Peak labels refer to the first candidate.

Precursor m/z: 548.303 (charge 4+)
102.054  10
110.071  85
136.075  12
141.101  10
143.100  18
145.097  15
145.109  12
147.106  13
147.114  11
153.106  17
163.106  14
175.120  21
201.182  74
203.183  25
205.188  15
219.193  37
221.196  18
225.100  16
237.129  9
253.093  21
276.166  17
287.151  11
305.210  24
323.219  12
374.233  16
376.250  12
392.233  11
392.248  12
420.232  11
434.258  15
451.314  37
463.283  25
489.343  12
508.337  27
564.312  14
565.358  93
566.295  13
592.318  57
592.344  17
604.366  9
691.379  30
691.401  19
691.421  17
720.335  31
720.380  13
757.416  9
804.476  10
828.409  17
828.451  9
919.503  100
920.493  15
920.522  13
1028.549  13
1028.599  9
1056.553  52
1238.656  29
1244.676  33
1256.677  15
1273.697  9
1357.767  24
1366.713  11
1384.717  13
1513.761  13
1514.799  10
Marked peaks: {"imm E": 102.054, "y1": 175.120, "b1": 434.258, "y9^2": 566.295, "b4": 720.335, "y7": 828.409, "y10": 1244.676, "y11": 1357.767}
Rank 1: [iTRAQ8plex]-EDGNILLFRPEENALR [0.90]
Modified residues: an iTRAQ 8-plex tag on the N-terminus
Molecular formula: C89[13C]7H156N27[15N]O30
Monoisotopic mass: 2189.1747 Da
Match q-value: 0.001
Protein match: Branched-chain-amino-acid aminotransferase (Ahy_B05g079749, A0A444ZAT6)
Residues: 150-165
Species: Arachis hypogaea
Observed mass: 2189.183 Da

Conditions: Source species: Arachis hypogaea. The sample: run type: fraction series; material: shell; extract: high-pH reversed-phase peptide fraction; itraq channels: mixed treatment conditions. enzyme=trypsin. The experiment used TripleTOF 5600 as its mass spectrometer.